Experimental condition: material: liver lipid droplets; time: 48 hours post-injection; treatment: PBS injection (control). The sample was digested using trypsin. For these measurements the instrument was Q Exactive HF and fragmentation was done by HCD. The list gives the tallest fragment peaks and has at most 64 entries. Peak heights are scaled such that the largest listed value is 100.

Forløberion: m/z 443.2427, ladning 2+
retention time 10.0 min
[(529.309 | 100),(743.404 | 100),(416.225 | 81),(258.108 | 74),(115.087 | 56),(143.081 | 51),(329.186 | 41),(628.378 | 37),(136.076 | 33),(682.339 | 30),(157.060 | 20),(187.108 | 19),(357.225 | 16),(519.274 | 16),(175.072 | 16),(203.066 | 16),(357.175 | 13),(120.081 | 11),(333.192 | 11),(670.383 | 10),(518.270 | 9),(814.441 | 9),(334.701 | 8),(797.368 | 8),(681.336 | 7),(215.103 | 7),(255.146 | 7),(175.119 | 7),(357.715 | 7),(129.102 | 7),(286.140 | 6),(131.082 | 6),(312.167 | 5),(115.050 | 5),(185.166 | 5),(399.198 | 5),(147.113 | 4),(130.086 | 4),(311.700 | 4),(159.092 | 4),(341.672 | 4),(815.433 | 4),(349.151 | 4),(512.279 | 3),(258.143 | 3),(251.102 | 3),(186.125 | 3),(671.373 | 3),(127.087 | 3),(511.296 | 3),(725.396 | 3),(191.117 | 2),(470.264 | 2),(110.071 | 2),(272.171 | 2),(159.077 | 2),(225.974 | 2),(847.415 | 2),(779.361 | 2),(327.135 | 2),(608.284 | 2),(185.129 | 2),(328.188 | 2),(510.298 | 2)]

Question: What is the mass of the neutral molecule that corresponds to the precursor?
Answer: With 1.00728 as the proton mass, (m/z − 1.00728) × 2 = 884.471 Da.

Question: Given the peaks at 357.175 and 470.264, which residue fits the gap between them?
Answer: The peaks are 113.089 apart, matching leucine or isoleucine (L/I) with residue mass 113.084.

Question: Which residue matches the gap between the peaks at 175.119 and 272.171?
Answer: Subtraction gives 97.052, which matches the residue mass of proline (P) (97.053).

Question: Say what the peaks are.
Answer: a2 (115.09), b2 (143.08), y1 (175.12), int. DV-CO (187.11), int. DV (215.10), y2-NH3 (255.15), b3 (258.11), int. ISG (258.14), y2 (272.17), int. ADV (286.14), y3-NH3 (312.17), int. DVI (328.19), b4 (357.18), y4-NH3 (399.20), y4 (416.23), b5 (470.26), y5-H2O (511.30), y5-NH3 (512.28), y5 (529.31), y6 (628.38), y7-H2O (725.40), y7 (743.40), y8 (814.44)

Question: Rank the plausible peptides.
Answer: {"AADVISGPR": 0.99}

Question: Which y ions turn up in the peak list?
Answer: y1, y2, y4, y5, y6, y7 and y8.

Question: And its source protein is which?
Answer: Delta-1-pyrroline-5-carboxylate dehydrogenase, mitochondrial (SMAX5B_005587, A0A2U9BEG0), residues 127 to 135 (not unique: other genes encoding it, 2).

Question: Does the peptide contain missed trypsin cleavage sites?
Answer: No, none.